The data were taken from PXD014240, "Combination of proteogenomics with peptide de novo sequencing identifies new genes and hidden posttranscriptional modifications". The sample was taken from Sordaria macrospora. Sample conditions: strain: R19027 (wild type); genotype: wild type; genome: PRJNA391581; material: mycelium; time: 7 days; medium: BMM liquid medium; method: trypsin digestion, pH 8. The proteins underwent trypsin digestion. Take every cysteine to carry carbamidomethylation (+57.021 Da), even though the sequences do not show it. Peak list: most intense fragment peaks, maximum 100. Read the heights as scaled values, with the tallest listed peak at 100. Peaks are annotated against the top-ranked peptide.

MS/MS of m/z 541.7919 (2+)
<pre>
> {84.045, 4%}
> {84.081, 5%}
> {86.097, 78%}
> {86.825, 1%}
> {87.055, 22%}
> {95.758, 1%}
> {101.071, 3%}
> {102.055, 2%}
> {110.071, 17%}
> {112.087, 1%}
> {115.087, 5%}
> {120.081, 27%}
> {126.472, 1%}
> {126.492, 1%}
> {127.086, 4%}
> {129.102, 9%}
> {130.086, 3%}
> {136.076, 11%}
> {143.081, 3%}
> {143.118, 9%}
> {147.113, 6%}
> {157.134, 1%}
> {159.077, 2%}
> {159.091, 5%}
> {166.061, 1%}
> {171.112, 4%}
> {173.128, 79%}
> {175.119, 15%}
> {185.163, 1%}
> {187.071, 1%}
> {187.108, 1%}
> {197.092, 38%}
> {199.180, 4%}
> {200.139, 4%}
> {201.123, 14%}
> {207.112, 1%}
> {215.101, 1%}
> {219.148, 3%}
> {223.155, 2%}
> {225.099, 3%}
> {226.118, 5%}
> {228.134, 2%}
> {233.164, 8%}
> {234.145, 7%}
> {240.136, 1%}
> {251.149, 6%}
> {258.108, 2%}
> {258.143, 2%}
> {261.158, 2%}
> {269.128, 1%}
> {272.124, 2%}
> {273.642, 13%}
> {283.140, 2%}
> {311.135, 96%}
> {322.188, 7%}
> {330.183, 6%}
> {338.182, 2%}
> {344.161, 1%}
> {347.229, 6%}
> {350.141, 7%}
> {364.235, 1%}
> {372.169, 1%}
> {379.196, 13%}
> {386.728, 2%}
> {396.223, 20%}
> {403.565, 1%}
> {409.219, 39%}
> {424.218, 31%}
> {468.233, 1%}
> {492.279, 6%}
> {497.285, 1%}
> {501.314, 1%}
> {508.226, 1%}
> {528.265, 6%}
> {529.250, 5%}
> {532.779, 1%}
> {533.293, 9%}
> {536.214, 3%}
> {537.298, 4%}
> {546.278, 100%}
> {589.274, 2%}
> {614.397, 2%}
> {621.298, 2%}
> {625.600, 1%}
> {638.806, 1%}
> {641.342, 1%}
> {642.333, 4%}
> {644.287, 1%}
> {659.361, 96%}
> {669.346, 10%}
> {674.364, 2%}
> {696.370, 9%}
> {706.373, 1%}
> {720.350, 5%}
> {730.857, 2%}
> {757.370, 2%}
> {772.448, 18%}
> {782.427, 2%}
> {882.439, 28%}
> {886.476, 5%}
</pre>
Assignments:
175.119: y1
322.188: y2
409.219: y3
546.278: y4
273.642: y4^2
659.361: y5
330.183: y5^2
772.448: y6
386.728: y6^2
197.092: b2
311.135: b3
424.218: b4
537.298: b5
674.364: b6
528.265: y4-18
529.250: y4-17
642.333: y5-17
283.140: a3
396.223: a4
200.139: internal NI-28
223.155: internal IH-28
225.099: internal HS
228.134: internal NI
251.149: internal IH
338.182: internal IHS
364.235: internal IIH
372.169: internal HSF
86.097: immonium L/I
87.055: immonium N
110.071: immonium H
112.087: immonium R-17
120.081: immonium F
ID: VN(-nh3)NIIHSFR, 75%
Neutral mass: 1081.569 Da